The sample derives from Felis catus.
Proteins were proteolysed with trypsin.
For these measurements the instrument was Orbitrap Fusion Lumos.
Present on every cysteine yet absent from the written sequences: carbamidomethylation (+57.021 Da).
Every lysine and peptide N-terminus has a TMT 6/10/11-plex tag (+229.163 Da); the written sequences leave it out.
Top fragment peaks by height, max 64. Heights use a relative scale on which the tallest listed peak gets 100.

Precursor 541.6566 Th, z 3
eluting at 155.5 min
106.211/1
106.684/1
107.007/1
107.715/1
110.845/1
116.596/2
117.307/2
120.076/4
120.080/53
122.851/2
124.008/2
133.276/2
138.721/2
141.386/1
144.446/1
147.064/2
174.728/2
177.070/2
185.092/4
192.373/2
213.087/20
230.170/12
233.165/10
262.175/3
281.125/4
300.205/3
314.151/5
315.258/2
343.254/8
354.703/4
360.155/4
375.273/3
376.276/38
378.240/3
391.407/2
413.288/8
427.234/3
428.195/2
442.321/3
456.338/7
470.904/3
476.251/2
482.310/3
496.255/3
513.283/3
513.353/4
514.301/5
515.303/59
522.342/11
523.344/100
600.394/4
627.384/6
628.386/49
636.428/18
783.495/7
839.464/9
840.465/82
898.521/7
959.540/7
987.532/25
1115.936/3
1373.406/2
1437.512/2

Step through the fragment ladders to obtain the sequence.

Neutral mass 1621.948 Da (precursor m/z 541.6566, 3+).

y-ion series, C-terminus onward, starting at 19.018 (water plus a proton):
y1 376.276: +357.258 = K(+229.16)
y2 523.344: +147.068 = F
y3 636.428: +113.084 = L/I
y4 783.495: +147.067 = F
y5 898.521: +115.026 = D
From the last y ion to the intact peptide (MH+): 724.43 = an open gap

b series, read from the N-terminus, beginning at a proton (1.007):
b1 343.254: +342.247 = L/I with the terminal +229.16
b3 515.303: +172.049 = perhaps D + G (order unknown)
b4 628.386: +113.083 = L/I
b6 840.465: +212.079 = perhaps D + P (order unknown)
b7 987.532: +147.067 = F
Interval from the last b ion to the full peptide (MH+ less H2O): 617.41 = an open gap

Given the precursor mass, the b ion at 628.386 and the y ion at 898.521 break bonds that are 97.06 apart: P

Reading, N- to C-terminus: L<172.049>LPDFLFK (unresolved stretches are given as masses). Each L may be isoleucine.

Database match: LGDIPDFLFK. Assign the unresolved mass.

172.049 = GD (calculated 172.048)
Total: 1621.949 Da calculated, 1621.948 Da from the precursor.

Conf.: 99%
Peaks accounted for: {"120.080": "imm. F", "185.092": "internal PD-CO", "213.087": "internal PD", "230.170": "whole tag", "262.175": "y2++", "315.258": "a1", "343.254": "b1", "360.155": "internal PDF", "376.276": "y1", "515.303": "b3", "523.344": "y2", "600.394": "a4", "628.386": "b4", "636.428": "y3", "783.495": "y4", "840.465": "b6", "898.521": "y5", "959.540": "a7", "987.532": "b7"}